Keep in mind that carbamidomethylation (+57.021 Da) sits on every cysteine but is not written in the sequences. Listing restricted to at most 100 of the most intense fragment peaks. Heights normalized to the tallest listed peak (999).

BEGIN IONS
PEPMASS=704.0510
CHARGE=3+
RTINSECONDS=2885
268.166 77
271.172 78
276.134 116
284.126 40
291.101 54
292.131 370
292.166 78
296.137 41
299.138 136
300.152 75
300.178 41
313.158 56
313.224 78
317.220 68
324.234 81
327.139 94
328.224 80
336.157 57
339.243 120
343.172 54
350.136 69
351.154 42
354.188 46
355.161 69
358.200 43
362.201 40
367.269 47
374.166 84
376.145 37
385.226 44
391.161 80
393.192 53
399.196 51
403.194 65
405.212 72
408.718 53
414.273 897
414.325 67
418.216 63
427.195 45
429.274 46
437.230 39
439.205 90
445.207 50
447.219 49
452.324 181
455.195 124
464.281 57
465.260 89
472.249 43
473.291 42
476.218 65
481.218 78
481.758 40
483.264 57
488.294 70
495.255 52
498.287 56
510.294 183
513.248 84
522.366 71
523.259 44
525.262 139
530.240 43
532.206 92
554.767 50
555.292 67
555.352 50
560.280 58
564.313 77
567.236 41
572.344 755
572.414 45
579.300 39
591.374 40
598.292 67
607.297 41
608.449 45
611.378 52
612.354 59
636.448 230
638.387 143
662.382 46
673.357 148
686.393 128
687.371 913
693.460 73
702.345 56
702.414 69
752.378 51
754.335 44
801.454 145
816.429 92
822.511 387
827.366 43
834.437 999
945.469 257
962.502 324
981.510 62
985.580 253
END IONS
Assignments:
317.220  y3 +VAK
414.273  y4 +P
572.344  y6 +GT
687.371  y7 +D
834.437  y8 +F
962.502  y9 +Q
481.758  y9++
313.224  b3 +AIK
636.448  b6 +PIL
693.460  b7 +G
822.511  b8 +E
985.580  b9 +Y
498.287  y5-NH3
816.429  y8-H2O
408.718  y8-H2O++
945.469  y9-NH3
554.767  y10-NH3++
608.449  a6
268.166  internal PVA
276.134  internal QF
292.131  internal YQ
339.243  internal IKP
350.136  internal GEY
391.161  internal QFD
452.324  internal IKPI
455.195  internal YYQ
510.294  internal PILGE
673.357  internal PILGEY
Putative peptide: AIKPILGEYYQFDGTPVAK
Assignment confidence: high
Could also be: none in contention
Formula: C100H152N22O28 | Theoretical neutral mass: 2109.1146 Da | Precursor error: +7.8 ppm | Matched intensity: 61% | Residues the ladder does not order: A1-K3, P4-L6, G14-T15, V17-K19

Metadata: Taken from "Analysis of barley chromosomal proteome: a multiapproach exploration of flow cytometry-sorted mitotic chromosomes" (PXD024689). The sample was sourced from Hordeum vulgare. Conditions of this sample: strain: Morex. For digestion, trypsin was used. Data were collected on maXis.